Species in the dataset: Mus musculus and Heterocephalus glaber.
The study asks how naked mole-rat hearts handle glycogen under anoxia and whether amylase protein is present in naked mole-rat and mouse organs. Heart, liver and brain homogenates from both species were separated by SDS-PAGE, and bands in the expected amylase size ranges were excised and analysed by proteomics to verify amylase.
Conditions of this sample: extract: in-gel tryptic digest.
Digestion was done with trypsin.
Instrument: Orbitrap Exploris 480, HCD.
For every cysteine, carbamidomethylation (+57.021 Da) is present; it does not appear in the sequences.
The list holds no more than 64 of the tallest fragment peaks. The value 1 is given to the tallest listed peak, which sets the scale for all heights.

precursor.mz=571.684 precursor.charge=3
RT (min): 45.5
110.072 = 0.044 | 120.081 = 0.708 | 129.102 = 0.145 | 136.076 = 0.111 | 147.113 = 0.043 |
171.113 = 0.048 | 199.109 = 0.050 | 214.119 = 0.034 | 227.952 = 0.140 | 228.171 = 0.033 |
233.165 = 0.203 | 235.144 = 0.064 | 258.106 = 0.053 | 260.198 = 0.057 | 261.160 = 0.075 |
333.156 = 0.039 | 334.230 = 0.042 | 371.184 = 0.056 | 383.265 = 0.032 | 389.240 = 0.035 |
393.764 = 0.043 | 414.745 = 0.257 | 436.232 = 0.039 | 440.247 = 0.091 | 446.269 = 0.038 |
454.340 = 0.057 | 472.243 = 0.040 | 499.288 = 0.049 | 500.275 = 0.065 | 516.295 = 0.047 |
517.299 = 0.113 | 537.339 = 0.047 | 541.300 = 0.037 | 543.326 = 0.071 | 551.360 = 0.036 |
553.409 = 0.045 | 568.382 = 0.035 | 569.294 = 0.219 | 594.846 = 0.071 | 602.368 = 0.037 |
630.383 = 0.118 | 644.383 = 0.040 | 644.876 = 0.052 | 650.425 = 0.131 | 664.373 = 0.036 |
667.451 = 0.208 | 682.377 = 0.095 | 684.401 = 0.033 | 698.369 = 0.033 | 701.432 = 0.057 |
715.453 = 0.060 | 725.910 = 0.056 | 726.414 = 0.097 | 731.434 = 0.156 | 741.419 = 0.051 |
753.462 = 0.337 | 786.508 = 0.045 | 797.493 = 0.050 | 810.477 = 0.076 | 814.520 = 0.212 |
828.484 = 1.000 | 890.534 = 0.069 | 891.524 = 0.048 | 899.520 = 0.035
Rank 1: VKIIVNFAPTIQEIK
Chance of being right: 99%
Mods: none
Molecular formula: C81H137N19O21
Neutral mass: 1712.030 Da
Residues whose order the peaks leave open: V1-K2
Interpreted peaks:
147.113 y1
260.198 y2
389.240 y3
517.299 y4
630.383 y5
731.434 y6
828.484 y7
414.745 y7 2+
899.520 y8
228.171 b2
454.340 b4
553.409 b5
667.451 b6
334.230 b6 2+
814.520 b7
129.102 y1-H2O
499.288 y4-H2O
500.275 y4-NH3
810.477 y7-H2O
650.425 b6-NH3
797.493 b7-NH3
171.113 PT-CO internal
199.109 PT internal
214.119 VN internal
333.156 NFA internal
472.243 TIQE internal
569.294 PTIQE internal
682.377 PTIQEI internal
120.081 F immonium